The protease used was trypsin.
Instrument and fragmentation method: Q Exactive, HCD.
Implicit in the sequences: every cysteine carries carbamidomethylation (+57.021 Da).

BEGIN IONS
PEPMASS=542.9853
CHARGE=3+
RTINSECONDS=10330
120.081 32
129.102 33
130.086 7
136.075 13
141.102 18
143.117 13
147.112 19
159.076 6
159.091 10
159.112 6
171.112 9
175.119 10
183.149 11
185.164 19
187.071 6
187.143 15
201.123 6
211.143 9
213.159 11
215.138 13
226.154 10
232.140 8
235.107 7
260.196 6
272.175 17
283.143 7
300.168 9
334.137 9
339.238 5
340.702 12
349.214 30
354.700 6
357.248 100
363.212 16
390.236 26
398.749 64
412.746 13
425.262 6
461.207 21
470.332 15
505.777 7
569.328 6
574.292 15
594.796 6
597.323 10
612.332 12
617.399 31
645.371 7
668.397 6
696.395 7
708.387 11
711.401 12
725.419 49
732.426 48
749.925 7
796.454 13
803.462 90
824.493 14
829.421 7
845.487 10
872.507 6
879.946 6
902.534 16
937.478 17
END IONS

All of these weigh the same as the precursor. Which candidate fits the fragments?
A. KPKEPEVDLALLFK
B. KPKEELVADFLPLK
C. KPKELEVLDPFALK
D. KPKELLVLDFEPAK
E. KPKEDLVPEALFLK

KPKEELVADFLPLK (B). Matches (b and y ions) = 3 for A, 15 for B, 10 for C, 3 for D and 5 for E.

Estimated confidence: high, 99%
Peak identities: {"immonium F": 120.081, "y1-H2O": 129.102, "y1-NH3": 130.086, "internal-VA-CO": 143.117, "y1": 147.112, "internal-AD-CO": 159.076, "internal-VA": 171.112, "internal-LP-CO": 183.149, "internal-LV-CO": 185.164, "internal-AD": 187.071, "internal-LP": 211.143, "internal-LV": 213.159, "b2": 226.154, "y2": 260.196, "internal-ADF": 334.137, "y3-H2O": 339.238, "b6-NH3 2+": 354.700, "y3": 357.248, "b6 2+": 363.212, "b7 2+": 412.746, "y4": 470.332, "b9 2+": 505.777, "internal-PKEEL": 597.323, "b5": 612.332, "y5": 617.399, "internal-PKEELV": 696.395, "b6-NH3": 708.387, "b6": 725.419, "y6": 732.426, "y13 2+": 749.925, "y7": 803.462, "y8": 902.534}